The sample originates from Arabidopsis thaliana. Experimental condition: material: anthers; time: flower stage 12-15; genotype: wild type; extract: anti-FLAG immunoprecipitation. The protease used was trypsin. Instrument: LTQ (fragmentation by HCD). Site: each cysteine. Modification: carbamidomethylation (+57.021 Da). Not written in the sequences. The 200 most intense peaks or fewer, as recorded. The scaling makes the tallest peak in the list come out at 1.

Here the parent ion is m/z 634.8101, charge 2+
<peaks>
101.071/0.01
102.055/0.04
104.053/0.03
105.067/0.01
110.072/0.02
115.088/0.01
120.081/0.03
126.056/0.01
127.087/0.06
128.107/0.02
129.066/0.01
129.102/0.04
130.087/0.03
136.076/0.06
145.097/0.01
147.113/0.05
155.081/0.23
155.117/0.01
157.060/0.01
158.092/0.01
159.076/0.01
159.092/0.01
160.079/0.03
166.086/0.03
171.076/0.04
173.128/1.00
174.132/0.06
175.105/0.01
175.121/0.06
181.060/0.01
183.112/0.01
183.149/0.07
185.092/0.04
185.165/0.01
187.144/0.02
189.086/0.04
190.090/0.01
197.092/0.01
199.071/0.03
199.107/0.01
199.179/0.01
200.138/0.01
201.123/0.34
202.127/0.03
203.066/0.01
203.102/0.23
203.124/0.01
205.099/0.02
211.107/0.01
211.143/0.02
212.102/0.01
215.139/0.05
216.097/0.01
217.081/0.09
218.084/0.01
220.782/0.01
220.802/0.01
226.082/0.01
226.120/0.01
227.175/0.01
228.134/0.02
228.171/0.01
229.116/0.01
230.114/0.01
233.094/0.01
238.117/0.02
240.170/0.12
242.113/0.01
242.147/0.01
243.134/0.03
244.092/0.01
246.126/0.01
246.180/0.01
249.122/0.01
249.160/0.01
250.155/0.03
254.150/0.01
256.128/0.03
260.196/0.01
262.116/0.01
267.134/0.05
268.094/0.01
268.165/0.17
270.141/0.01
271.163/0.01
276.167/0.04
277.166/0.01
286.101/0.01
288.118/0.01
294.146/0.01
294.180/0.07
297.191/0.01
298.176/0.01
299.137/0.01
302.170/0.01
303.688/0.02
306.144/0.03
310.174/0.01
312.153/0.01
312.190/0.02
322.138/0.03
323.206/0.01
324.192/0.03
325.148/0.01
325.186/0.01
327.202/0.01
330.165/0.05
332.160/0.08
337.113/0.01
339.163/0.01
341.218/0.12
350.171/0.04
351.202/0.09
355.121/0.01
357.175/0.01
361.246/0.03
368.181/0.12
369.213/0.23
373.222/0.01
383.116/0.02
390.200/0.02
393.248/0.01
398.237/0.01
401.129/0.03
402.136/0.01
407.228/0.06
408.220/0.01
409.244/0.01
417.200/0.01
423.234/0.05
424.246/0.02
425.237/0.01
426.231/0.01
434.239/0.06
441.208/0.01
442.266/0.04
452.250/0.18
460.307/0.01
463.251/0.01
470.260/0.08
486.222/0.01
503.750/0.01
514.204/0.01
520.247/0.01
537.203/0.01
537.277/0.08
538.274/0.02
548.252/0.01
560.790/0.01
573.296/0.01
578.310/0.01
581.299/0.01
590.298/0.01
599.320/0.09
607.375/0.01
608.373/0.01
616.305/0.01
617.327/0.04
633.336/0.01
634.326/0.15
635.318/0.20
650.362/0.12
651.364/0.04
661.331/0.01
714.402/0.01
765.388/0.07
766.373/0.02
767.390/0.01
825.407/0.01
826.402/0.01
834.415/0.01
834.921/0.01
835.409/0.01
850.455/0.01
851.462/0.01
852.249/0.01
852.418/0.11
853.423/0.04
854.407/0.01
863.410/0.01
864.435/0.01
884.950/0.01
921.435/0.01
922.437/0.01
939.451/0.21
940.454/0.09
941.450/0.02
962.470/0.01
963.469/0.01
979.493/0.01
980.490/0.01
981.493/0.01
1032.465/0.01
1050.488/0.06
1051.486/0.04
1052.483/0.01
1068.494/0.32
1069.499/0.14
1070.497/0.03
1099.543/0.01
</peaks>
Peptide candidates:
* SIESSDLNFTR (confident, 99%)
Modifications: none
Elemental formula: C53H85N15O21
Calculated monoisotopic mass: 1267.6044 Da
Bond coverage: 9 of 10
Neutral mass: 1267.606 Da
Stretches of unproven order: S1-I2
Ion assignments: 175.121 -> y1, 276.167 -> y2, 423.234 -> y3, 537.277 -> y4, 650.362 -> y5, 765.388 -> y6, 852.418 -> y7, 939.451 -> y8, 1068.494 -> y9, 201.123 -> b2, 330.165 -> b3, 417.200 -> b4, 158.092 -> y1-17, 520.247 -> y4-17, 834.415 -> y7-18, 921.435 -> y8-18, 1050.488 -> y9-18, 183.112 -> b2-18, 312.153 -> b3-18, 486.222 -> b5-18, 173.128 -> a2, 302.170 -> a3, 189.086 -> internal-ES-28, 199.071 -> internal-ES-18, 200.138 -> internal-LN-28, 203.066 -> internal-SD, 215.139 -> internal-IE-28, 217.081 -> internal-ES, 228.134 -> internal-LN, 229.116 -> internal-DL, 243.134 -> internal-IE, 249.122 -> internal-FT, 262.116 -> internal-NF, 102.055 -> imm(E), 120.081 -> imm(F), 174.132 -> a2 M+1, 190.090 -> internal-ES-28 M+1, 202.127 -> b2 M+1, 218.084 -> internal-ES M+1, 651.364 -> y5 M+1, 853.423 -> y7 M+1, 922.437 -> y8-18 M+1, 940.454 -> y8 M+1, 941.450 -> y8 M+2, 1051.486 -> y9-18 M+1, 1052.483 -> y9-18 M+2, 1069.499 -> y9 M+1, 1070.497 -> y9 M+2